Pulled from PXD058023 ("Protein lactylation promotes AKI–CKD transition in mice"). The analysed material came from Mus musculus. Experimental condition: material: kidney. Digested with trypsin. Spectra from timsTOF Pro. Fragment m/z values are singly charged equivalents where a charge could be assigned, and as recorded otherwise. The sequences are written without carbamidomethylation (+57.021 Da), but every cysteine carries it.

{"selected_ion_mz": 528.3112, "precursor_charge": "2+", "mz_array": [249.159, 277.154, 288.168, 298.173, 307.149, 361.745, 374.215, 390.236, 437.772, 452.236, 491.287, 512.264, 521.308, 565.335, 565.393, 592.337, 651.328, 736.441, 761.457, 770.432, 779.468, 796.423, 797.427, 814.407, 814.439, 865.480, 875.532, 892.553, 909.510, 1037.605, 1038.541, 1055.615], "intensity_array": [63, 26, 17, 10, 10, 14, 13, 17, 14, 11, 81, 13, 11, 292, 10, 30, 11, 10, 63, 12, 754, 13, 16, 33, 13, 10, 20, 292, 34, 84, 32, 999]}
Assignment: YLK[hydroxyisobutyryl]TGFLK
Certainty: 0.90
Modified residues: hydroxyisobutyrylation on K3
Molecular formula: C52H82N10O13
Theoretical neutral mass: 1054.6063 Da
Precursor error: +1.5 ppm
Share of listed intensity explained: 89%
Bonds covered: 6 of 7
From protein: Gamma-soluble NSF attachment protein (Napg, Q9CWZ7)
Precursor neutral mass: 1054.608 Da
Residues whose order the peaks leave open: G5-F6
Peak annotations: 565.335 = y5, 779.468 = y6, 390.236 = y6++, 892.553 = y7, 277.154 = b2, 491.287 = b3, 592.337 = b4, 796.423 = b6, 909.510 = b7, 761.457 = y6-H2O, 875.532 = y7-NH3, 437.772 = y7-H2O++, 249.159 = a2, 1055.615 = p